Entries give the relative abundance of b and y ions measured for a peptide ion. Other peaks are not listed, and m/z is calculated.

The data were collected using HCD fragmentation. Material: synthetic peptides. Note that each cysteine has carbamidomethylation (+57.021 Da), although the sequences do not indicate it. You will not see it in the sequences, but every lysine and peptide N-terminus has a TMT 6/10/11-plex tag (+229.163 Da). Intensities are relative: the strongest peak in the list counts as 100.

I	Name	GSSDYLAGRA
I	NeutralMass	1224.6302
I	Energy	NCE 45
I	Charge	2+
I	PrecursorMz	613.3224
287.192 | 6 = b1; 303.178 | 8 = y3; 374.224 | 10 = b2; 461.256 | 5 = b3; 487.299 | 6 = y5;
568.799 | 6 = b9²⁺; 576.283 | 100 = b4; 650.362 | 46 = y6; 739.346 | 56 = b5; 852.430 | 25 = b6;
923.467 | 6 = b7; 980.489 | 5 = b8
END

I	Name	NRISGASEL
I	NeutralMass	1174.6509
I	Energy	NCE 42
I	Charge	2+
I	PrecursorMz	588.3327
132.102 | 64 = y1; 261.145 | 7 = y2; 344.213 | 21 = b1; 348.177 | 5 = y3; 350.719 | 13 = b4²⁺;
379.230 | 32 = b5²⁺; 414.748 | 37 = b6²⁺; 458.264 | 65 = b7²⁺; 522.785 | 100 = b8²⁺; 563.267 | 3 = y6;
700.430 | 4 = b4; 757.452 | 15 = b5; 828.489 | 13 = b6; 832.452 | 6 = y8; 915.521 | 13 = b7;
1044.564 | 8 = b8
END

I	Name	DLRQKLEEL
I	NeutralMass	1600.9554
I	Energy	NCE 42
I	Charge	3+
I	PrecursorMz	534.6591
132.102 | 12 = y1; 261.145 | 2 = y2; 307.695 | 11 = b3²⁺; 345.197 | 100 = b1; 371.724 | 2 = b4²⁺;
458.281 | 13 = b2; 550.353 | 4 = b5²⁺; 572.848 | 41 = y7²⁺; 614.382 | 6 = b3; 629.390 | 60 = y8²⁺;
671.416 | 2 = b7²⁺; 742.441 | 8 = b4; 860.529 | 4 = y5; 988.588 | 4 = y6
END

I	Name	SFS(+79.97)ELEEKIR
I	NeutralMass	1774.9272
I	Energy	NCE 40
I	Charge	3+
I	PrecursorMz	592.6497
175.119 | 100 = y1; 288.203 | 30 = y2; 317.202 | 44 = b1; 323.234 | 30 = y3²⁺; 387.755 | 55 = y4²⁺;
452.277 | 16 = y5²⁺; 464.271 | 16 = b2; 508.819 | 75 = y6²⁺; 573.340 | 18 = y7²⁺
END

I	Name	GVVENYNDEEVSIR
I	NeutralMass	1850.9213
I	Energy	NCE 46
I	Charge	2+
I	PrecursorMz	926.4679
175.119 | 73 = y1; 287.192 | 100 = b1; 288.203 | 14 = y2; 375.235 | 11 = y3; 386.260 | 89 = b2;
474.303 | 27 = y4; 485.328 | 52 = b3; 603.346 | 13 = y5; 614.371 | 46 = b4; 728.414 | 47 = b5;
732.389 | 25 = y6; 847.416 | 3 = y7; 891.477 | 7 = b6; 961.458 | 3 = y8; 1005.520 | 3 = b7;
1120.547 | 8 = b8; 1124.522 | 2 = y9; 1238.565 | 2 = y10; 1249.590 | 2 = b9
END

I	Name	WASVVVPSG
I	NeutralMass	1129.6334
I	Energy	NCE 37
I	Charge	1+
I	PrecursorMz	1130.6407
260.124 | 5 = y3; 416.250 | 29 = b1; 487.287 | 32 = b2; 574.319 | 96 = b3; 673.387 | 100 = b4;
772.456 | 74 = b5; 871.524 | 12 = b6
END

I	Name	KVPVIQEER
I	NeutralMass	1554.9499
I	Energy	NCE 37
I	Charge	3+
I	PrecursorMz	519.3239
175.119 | 74 = y1; 294.218 | 94 = b1²⁺; 304.162 | 99 = y2; 343.752 | 93 = b2²⁺; 392.278 | 10 = b3²⁺;
433.204 | 6 = y3; 435.738 | 5 = y7²⁺; 441.812 | 95 = b4²⁺; 498.355 | 60 = b5²⁺; 561.263 | 17 = y4;
562.384 | 61 = b6²⁺; 587.428 | 24 = b1; 626.905 | 67 = b7²⁺; 674.347 | 31 = y5; 686.497 | 13 = b2;
691.426 | 22 = b8²⁺; 773.415 | 13 = y6; 870.468 | 100 = y7; 882.618 | 7 = b4; 969.536 | 16 = y8;
995.702 | 5 = b5
END

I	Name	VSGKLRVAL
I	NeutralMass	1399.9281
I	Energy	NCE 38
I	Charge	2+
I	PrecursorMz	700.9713
329.239 | 96 = b1; 415.779 | 6 = b4²⁺; 416.271 | 27 = b2; 458.309 | 18 = y4; 472.321 | 10 = b5²⁺;
473.292 | 5 = b3; 493.340 | 8 = y7²⁺; 536.856 | 19 = y8²⁺; 550.371 | 95 = b6²⁺; 571.393 | 15 = y5;
599.905 | 27 = b7²⁺; 635.424 | 54 = b8²⁺; 830.550 | 7 = b4; 928.651 | 5 = y6; 943.634 | 7 = b5;
985.672 | 22 = y7; 1072.704 | 100 = y8
END

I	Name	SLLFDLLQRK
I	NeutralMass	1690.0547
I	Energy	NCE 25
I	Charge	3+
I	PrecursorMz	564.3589
317.202 | 2 = b1; 376.276 | 3 = y1; 430.286 | 1 = b2; 443.805 | 100 = y5²⁺; 543.370 | 2 = b3;
631.395 | 1 = y8²⁺; 658.400 | 2 = b9²⁺; 687.937 | 2 = y9²⁺; 805.466 | 41 = b5; 918.550 | 3 = b6;
1031.634 | 1 = b7
END

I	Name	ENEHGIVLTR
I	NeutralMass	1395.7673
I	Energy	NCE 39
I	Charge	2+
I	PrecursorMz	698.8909
175.119 | 48 = y1; 276.167 | 9 = y2; 359.213 | 23 = b1; 389.251 | 9 = y3; 398.245 | 1 = y7²⁺;
398.693 | 100 = b5²⁺; 455.235 | 44 = b6²⁺; 473.256 | 14 = b2; 488.319 | 8 = y4; 504.769 | 25 = b7²⁺;
519.788 | 2 = y9²⁺; 561.311 | 4 = b8²⁺; 601.403 | 3 = y5; 602.298 | 30 = b3; 611.835 | 2 = b9²⁺;
658.425 | 16 = y6; 739.357 | 10 = b4; 795.484 | 23 = y7; 909.463 | 12 = b6; 924.526 | 5 = y8;
1008.531 | 7 = b7; 1038.569 | 12 = y9; 1121.615 | 3 = b8
END

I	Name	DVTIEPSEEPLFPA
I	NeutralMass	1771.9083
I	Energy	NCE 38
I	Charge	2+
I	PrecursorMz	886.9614
187.108 | 82 = y2; 334.176 | 8 = y3; 345.197 | 17 = b1; 444.266 | 14 = b2; 544.313 | 2 = y5;
545.313 | 41 = b3; 658.397 | 36 = b4; 787.440 | 100 = b5; 884.493 | 3 = b6; 971.525 | 5 = b7;
1100.567 | 11 = b8; 1229.610 | 22 = b9; 1586.815 | 1 = b12
END